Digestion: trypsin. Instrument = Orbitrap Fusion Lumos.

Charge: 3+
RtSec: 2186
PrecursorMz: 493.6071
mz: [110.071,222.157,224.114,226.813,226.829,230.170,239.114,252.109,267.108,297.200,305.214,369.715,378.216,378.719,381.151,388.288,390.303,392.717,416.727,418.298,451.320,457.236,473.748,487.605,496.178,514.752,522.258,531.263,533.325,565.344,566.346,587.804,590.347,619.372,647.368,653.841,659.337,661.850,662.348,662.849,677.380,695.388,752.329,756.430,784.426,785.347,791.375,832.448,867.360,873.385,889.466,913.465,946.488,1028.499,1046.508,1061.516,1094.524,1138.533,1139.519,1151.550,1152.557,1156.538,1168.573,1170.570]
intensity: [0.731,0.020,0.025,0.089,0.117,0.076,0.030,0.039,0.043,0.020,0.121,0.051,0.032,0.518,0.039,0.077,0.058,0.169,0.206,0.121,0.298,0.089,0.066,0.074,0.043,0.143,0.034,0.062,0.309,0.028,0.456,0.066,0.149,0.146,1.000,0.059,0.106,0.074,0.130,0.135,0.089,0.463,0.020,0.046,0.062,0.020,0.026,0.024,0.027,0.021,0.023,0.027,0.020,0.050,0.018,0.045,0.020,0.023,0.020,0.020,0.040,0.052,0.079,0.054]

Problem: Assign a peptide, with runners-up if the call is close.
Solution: (tmtpro)-IDGGHEDK(tmtpro)
ID confidence: 99%
Also possible: nothing close

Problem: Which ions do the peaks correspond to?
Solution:
- immonium H, 110.071
- int(HE-CO), 239.114
- int(GGH), 252.109
- int(HE), 267.108
- cleaved tag, 305.214
- int(GGHE), 381.151
- a1, 390.303
- b5²⁺, 392.717
- y4²⁺, 416.727
- b1, 418.298
- y1, 451.320
- b6²⁺, 457.236
- y6²⁺, 473.748
- precursor-H2O³⁺, 487.605
- b7²⁺, 514.752
- y7-H2O²⁺, 522.258
- y7²⁺, 531.263
- b2, 533.325
- y2, 566.346
- b3, 590.347
- a4, 619.372
- b4, 647.368
- y3-H2O, 677.380
- y3, 695.388
- a5, 756.430
- b5, 784.426
- y4, 832.448
- y5, 889.466
- b6, 913.465
- y6, 946.488
- b7, 1028.499
- y7, 1061.516